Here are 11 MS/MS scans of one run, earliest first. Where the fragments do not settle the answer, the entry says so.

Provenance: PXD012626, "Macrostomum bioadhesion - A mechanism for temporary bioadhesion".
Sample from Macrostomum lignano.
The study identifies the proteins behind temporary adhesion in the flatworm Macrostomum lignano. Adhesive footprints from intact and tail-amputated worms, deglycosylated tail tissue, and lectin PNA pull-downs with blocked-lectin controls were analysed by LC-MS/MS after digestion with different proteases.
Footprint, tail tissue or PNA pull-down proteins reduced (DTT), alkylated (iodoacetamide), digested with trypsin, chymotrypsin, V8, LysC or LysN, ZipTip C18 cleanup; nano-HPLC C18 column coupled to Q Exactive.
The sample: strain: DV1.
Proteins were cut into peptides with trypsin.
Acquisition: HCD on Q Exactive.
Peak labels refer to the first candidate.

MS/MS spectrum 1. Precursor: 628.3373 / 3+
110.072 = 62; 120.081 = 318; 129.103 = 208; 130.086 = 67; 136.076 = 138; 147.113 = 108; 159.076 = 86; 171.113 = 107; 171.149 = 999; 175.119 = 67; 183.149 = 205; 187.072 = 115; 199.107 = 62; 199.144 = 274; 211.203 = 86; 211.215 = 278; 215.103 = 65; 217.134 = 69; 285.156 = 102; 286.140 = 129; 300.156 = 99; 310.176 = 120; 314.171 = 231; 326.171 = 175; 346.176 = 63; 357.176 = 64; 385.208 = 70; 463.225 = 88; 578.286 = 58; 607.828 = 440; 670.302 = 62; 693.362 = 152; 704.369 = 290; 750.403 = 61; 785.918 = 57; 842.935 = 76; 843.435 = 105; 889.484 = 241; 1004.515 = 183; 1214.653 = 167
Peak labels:
159.076: int(DA-CO)
171.113: int(LG)
171.149: a2
175.119: y1
187.072: int(DA)
199.144: b2
215.103: int(VD)
285.156: int(LGN)
286.140: int(VDA)
300.156: int(DAL)
314.171: b3
326.171: int(PID)
357.176: int(DALG)
385.208: b4
463.225: y4
607.828: y12++
693.362: y14++
704.369: y7
842.935: y17++
843.435: y17++ 13C
889.484: y9
1004.515: y10
1214.653: y12
Possible identities:
1. VVDALGNPIDGKGAINSSR 99%
Chemical formula: C79H135N25O28
Precursor mass error: -0.4 ppm
Order taken from the database: G6-N7, P8-I9, G11-K12, G13-I15, N16-S18

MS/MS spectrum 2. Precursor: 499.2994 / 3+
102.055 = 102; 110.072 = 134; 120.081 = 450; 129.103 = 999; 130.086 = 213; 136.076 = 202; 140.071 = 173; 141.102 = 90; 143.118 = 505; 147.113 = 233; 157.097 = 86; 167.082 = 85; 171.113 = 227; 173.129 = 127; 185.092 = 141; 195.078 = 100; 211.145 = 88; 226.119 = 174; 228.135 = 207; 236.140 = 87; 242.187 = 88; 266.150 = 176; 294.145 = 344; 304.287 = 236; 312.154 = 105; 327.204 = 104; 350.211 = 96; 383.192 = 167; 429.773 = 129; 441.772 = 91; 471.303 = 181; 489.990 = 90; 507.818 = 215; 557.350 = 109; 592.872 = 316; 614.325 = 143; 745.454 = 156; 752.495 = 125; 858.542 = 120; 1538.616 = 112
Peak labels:
102.055: imm E
129.103: y1-H2O
130.086: y1-NH3
147.113: y1
185.092: a2
195.078: b2-H2O
228.135: int(AVG)
294.145: b3-H2O
312.154: b3
327.204: int(VAVG)
383.192: b4
429.773: y7++
507.818: y9++
557.350: y10++
592.872: y11++
745.454: y6
858.542: y7
Possible identities:
1. [Gln->pyro-Glu]-QTVAVGVIKEVNKK 90%
Chemical formula: C67H118N18O20
Precursor mass error: -0.4 ppm
Order taken from the database: Q1-V3, G6-V7, K9-K13

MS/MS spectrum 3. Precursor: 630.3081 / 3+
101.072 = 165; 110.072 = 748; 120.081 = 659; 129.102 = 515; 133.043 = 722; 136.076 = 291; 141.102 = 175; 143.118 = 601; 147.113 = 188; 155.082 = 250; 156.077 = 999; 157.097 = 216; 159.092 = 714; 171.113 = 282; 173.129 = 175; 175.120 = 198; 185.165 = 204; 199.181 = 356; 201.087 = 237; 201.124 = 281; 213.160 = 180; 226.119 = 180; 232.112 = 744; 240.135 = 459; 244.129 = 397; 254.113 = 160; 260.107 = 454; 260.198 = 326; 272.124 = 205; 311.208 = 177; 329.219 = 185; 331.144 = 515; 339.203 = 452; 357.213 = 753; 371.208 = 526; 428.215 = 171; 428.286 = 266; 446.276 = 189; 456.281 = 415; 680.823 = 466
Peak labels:
101.072: imm Q
110.072: imm H
120.081: imm F
133.043: imm C(cam)
136.076: imm Y
143.118: a2
156.077: y1
171.113: b2
331.144: b3
680.823: y13++
Possible identities:
1. GIC[Carbamidomethyl]VVPGSGFGQRPGTYH 60%
2. anything else 40%

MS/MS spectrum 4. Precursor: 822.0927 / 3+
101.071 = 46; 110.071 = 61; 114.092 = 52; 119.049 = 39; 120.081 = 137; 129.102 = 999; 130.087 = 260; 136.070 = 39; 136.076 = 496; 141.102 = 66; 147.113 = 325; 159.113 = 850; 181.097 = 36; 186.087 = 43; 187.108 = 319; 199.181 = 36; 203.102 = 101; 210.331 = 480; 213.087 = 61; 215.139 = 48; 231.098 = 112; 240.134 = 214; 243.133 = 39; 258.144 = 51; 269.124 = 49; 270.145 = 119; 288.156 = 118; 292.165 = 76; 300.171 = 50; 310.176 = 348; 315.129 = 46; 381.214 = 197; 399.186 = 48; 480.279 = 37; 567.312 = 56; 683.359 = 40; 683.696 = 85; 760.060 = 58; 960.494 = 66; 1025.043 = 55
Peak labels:
101.071: imm Q
129.102: y1-H2O
130.087: y1-NH3
136.076: imm Y
147.113: y1
159.113: a2
186.087: int(GQ)
187.108: b2
203.102: int(TE-CO)
213.087: int(TE-H2O)
215.139: int(EL-CO)
231.098: int(TE)
240.134: int(EK-H2O)
243.133: int(EL)
258.144: int(EK)
270.145: b3-H2O
288.156: b3
292.165: y2-H2O
310.176: y2
315.129: int(GQE)
381.214: y3
399.186: b4-H2O
480.279: y4
567.312: y5
760.060: y20+++
960.494: y17++
Possible identities:
1. SVTEKGQELGNEERNLLSVAYK 90%
Chemical formula: C105H174N30O38
Precursor mass error: -1.7 ppm
Order taken from the database: S1-V2, E4-K5, G6-L17

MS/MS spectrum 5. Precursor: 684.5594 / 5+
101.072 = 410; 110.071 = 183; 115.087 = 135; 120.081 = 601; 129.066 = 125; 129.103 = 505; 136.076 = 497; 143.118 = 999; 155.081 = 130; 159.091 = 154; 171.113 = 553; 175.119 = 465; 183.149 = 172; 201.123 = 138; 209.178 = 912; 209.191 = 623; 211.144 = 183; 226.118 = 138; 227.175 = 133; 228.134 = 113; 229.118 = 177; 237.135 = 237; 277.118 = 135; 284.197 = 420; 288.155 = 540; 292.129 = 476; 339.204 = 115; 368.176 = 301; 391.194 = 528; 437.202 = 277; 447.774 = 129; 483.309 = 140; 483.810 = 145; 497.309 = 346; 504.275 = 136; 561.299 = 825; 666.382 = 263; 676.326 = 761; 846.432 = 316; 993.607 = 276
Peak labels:
101.072: imm Q
110.071: imm H
143.118: a2
171.113: b2
175.119: y1
284.197: b3
339.204: int(PLAG)
391.194: y3
504.275: y4
561.299: y5
676.326: y6
846.432: y8
Possible identities:
1. GIIPGIKVDKGVVPLAGSHDEC[Carbamidomethyl]TTQGLDGLSER 90%
Chemical formula: C146H244N42O50S
Precursor mass error: +1.3 ppm
Taxon: Macrostomum lignano
Order taken from the database: G1-I2, P4-Q25, G26-L27, S31-E32

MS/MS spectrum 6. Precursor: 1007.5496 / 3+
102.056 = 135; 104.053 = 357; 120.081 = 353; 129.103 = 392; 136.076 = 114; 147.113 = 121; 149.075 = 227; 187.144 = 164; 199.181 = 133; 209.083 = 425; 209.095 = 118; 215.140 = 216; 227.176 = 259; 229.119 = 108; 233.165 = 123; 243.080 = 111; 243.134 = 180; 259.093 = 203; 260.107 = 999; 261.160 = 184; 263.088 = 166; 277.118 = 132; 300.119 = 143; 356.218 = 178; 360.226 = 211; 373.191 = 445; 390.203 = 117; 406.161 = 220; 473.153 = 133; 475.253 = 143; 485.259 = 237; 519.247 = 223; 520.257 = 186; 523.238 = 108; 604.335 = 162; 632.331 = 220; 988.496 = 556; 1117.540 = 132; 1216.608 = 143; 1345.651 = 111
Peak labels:
102.056: imm E
104.053: imm M
120.081: imm F
129.103: y1-H2O
147.113: y1
187.144: int(TL-CO)
215.140: int(TL)
229.119: int(EV)
233.165: int(IF-CO)
243.080: b2-NH3
243.134: int(LE)
260.107: b2
261.160: int(IF)
300.119: int(PSD)
360.226: y3
373.191: b3
475.253: y4
520.257: b4
988.496: y9
1117.540: y10
1216.608: y11
1345.651: y12
Possible identities:
1. MQIFVKTLTGKTITLEVEPSDTIDNVK 90%
Chemical formula: C134H226N32O44S
Precursor mass error: +3.9 ppm
Order taken from the database: M1-Q2, V5-L15, P19-I23, N25-V26

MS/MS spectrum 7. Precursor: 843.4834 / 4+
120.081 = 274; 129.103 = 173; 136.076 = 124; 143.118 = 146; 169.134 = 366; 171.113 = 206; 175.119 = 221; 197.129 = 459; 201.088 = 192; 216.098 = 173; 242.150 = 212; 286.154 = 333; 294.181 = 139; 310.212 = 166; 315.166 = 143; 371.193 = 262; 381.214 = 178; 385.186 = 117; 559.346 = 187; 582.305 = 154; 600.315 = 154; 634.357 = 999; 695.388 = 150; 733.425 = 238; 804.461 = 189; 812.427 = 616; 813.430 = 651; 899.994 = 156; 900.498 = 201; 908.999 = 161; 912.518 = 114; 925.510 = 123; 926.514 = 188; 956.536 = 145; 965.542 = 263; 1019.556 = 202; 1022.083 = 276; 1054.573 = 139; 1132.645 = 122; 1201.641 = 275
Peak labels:
120.081: imm F
129.103: y1-H2O
143.118: a2
169.134: int(VP-CO)
171.113: b2
197.129: int(VP)
216.098: int(SQ)
294.181: y2
310.212: int(PVI)
381.214: y3
634.357: y6
733.425: y7
804.461: y8
899.994: b19-H2O++
900.498: b19-H2O++ 13C
908.999: b19++
912.518: b9
956.536: b20-H2O++
965.542: b20++
1019.556: y10
1022.083: b21++
1132.645: y11
Possible identities:
1. GLDVNKVSVPVIGGHSGVTIIPVISQAVPGVSFK 90%
Chemical formula: C154H256N40O44
Precursor mass error: +0.6 ppm
Order taken from the database: G1-L2, D3-V9, P10-T19, P22-V23, S25-Q26, P29-V31, F33-K34
Probably mixed in: GIAEIFQLPTPNIDR (2+), giving y1 175.119, b3 242.150, b4 371.193, y7 812.427, y8 925.510

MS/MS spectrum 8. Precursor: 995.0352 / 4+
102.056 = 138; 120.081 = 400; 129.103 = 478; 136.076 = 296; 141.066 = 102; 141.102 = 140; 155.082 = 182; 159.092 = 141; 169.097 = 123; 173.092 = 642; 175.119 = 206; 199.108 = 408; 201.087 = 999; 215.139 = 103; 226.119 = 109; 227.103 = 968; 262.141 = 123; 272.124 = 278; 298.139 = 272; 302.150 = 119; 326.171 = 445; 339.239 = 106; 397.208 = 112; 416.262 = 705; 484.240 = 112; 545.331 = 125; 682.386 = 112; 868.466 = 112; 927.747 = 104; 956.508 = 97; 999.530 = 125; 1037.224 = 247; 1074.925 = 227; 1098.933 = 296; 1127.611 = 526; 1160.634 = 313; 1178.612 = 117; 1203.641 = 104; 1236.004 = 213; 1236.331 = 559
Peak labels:
102.056: imm E
141.102: int(AP-CO)
169.097: int(AP)
173.092: a2
175.119: y1
199.108: int(PE-CO)
201.087: b2
227.103: int(PE)
272.124: b3
298.139: int(EAP)
326.171: int(PEV)
397.208: int(APEV)
416.262: y4
484.240: int(PEVSA)
956.508: y27+++
999.530: y28+++
1037.224: y29+++
1074.925: y30+++
1127.611: y32+++
1160.634: y33+++
1178.612: y23++
1203.641: y34+++
1236.004: y35+++
1236.331: y35+++ 13C
Possible identities:
1. AEAPEVSAILEERILGQTAQANLEETGRVLSIGDGIAR 90%
Chemical formula: C169H286N50O60
Precursor mass error: +6.3 ppm
Order taken from the database: A1-E2, S7-A8, E12-L15, G16-D34, G35-A37

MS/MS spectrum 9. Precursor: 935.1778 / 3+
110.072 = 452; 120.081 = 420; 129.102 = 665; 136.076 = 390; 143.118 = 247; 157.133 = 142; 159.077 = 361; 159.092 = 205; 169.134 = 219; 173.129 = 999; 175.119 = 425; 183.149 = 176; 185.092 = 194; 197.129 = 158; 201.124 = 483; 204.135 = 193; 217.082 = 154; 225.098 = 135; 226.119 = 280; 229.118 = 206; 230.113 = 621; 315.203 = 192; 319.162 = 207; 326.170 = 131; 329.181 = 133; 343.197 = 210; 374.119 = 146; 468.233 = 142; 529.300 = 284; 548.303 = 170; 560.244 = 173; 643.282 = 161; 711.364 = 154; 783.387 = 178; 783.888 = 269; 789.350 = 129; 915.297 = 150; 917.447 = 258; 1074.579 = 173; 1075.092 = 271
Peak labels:
129.102: y1-H2O
159.077: b2
204.135: y2
230.113: b3
315.203: a4
319.162: y3
343.197: b4
529.300: y5
1074.579: y21++
Possible identities:
1. TGAIVDVPVGEELLGRVVDALGNPIDGK 90%
Chemical formula: C123H207N33O41
Precursor mass error: -0.4 ppm
Order taken from the database: T1-G2, V5-V7, P8-N23, P24-I25, G27-K28

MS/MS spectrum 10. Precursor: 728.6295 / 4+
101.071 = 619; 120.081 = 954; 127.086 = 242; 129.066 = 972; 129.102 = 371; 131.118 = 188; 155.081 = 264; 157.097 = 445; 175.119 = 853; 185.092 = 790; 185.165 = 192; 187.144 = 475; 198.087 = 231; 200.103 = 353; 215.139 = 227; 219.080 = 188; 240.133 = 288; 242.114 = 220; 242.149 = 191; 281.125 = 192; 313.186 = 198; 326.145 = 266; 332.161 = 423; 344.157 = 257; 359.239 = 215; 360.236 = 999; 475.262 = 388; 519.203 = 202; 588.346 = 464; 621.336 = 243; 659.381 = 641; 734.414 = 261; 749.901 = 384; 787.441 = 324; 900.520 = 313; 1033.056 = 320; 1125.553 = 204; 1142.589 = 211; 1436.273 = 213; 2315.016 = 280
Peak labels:
101.071: a2
120.081: imm F
129.066: b2
175.119: y1
187.144: int(TL-CO)
200.103: b3
215.139: int(TL)
219.080: int(SM)
242.149: int(LQ)
313.186: int(LQA)
326.145: b5-H2O
332.161: int(LSM)
344.157: b5
360.236: y3
475.262: y4
588.346: y5
659.381: y6
787.441: y7
900.520: y8
1033.056: y19++
Possible identities:
1. AGAGSATLSMAFAAEKFVDSVLQAIDGKR 90%
Chemical formula: C127H207N35O41S
Precursor mass error: -0.7 ppm
Order taken from the database: A1-G2, G4-S5, A6-M10, A11-V21, G27-K28

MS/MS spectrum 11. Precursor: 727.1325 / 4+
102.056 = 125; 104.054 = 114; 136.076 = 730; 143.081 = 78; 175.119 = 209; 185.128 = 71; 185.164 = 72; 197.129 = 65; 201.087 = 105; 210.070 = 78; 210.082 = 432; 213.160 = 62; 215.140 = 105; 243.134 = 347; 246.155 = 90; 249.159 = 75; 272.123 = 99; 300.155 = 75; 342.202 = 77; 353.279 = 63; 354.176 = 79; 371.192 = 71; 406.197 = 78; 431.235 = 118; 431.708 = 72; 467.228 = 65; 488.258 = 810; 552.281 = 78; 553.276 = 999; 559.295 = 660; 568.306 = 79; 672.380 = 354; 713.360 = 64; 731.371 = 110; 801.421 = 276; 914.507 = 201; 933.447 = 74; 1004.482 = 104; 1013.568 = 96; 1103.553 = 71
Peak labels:
102.056: imm E
104.054: imm M
136.076: imm Y
143.081: int(AA)
175.119: y1
185.128: int(LA)
185.164: int(VL-CO)
197.129: int(PV)
201.087: int(AE)
213.160: int(VL)
215.140: int(LE-CO)
243.134: int(LE)
246.155: y2
272.123: int(AAE)
300.155: int(AEV)
342.202: int(VLE)
354.176: b5-H2O
371.192: int(AAEV)
406.197: int(LEY)
431.235: y4
488.258: y5
559.295: y6
568.306: b7
672.380: y7
713.360: b8-H2O
731.371: b8
801.421: y8
914.507: y9
933.447: b10
1004.482: b11
1013.568: y10
1103.553: b12
Possible identities:
1. VGAGSPVYMAAVLEYLAAEVLELAGNAAR 99%
Chemical formula: C130H209N33O40S
Precursor mass error: -1.6 ppm
Order taken from the database: V1-V7, M9-A10, L13-E19, N26-A27